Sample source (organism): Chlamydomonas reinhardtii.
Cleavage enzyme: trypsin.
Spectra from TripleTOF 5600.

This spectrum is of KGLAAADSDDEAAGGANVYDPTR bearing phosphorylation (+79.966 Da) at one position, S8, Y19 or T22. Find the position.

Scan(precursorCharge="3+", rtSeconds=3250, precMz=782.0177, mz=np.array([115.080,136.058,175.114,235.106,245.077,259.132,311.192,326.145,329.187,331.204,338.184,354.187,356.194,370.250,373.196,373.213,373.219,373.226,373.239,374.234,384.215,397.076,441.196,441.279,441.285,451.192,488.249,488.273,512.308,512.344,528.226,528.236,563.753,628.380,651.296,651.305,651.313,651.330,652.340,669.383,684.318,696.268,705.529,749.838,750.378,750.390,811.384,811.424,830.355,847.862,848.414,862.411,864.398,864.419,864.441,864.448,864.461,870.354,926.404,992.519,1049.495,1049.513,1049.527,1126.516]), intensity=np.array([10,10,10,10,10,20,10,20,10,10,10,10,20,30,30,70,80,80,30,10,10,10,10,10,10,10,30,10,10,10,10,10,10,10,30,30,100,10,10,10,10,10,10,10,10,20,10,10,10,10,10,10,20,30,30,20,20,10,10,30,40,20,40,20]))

The peptide is KGLAAADS[+79.9663]DDEAAGGANVYDPTR; the site is S8. Placement on S8 fits y5 at 651.313, y7 at 864.419 and y10 at 1049.495; placement on Y19 does not. For y3 at 373.219, y5 at 651.313 and y10 at 1049.495, S8 gives a match and placement on T22 gives none.

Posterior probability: 0.99
Assigned peaks: y3 373.219; y4 488.249; y5 651.313; y6 750.378; y7 864.419; y10 1049.495; b4 370.250; b5 441.279; y3-17 356.194; b9-98 811.384; b10-98 926.404; b11-98(2+) 528.236; b12-98 1126.516; b12-98(2+) 563.753; b15-18(2+) 696.268